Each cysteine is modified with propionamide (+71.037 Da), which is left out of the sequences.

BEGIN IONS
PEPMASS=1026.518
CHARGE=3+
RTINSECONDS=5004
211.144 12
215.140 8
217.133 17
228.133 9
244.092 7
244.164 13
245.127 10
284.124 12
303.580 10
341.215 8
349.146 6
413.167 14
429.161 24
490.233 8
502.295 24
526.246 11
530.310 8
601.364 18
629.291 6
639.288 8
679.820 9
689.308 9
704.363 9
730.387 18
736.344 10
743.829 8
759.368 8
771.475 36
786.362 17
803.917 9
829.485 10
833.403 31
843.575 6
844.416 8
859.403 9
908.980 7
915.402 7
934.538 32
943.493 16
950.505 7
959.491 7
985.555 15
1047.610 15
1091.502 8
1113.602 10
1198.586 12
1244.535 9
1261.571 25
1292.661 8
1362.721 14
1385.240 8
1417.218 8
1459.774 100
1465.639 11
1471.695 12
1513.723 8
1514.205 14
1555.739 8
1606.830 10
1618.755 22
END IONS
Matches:
1. KM[Oxidation]DVTIEPSEDPLFPADELYGIVGANLK 0.90
Mods: oxidation on M2
Molecular formula: C138H217N31O46S
Explained intensity: 67%
Bond coverage: 13 of 27
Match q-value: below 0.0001
Protein: Methylcrotonoyl-CoA carboxylase beta chain, mitochondrial (MCCC2, E1BPP6)
Taxon: Bos taurus
Residues whose order the peaks leave open: K1-V4, T5-I6, P8-D11, A16-E18, G21-I22, G24-K28
Assignments:
  502.295 y5
  601.364 y6
  771.475 y8
  934.538 y9
  1047.610 y10
  1362.721 y13
  1459.774 y14
  730.387 y14^2
  1606.830 y15
  803.917 y15^2
  908.980 y17^2
  490.233 b4
  704.363 b6
  833.403 b7
  1261.571 b11
  679.820 b12^2
  1471.695 b13
  736.344 b13^2
  1618.755 b14
  1244.535 b11-NH3
  211.144 int(PL)
  215.140 int(TI)
  217.133 int(FP-CO)
  228.133 int(NL)
  245.127 int(FP)
  284.124 int(PAD)
  341.215 int(IVGA)
  413.167 int(PADE)
  429.161 int(PSED)
  526.246 int(PADEL)
  689.308 int(PADELY)

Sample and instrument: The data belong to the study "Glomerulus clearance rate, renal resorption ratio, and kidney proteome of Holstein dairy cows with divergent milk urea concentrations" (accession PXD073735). The analysed material came from Bos taurus. Conditions of this sample: strain: German Holstein; material: kidney cortex and medulla; medium: total mixed ration, 15% crude protein. Protease for the digest: trypsin. Source instrument: Q Exactive HF.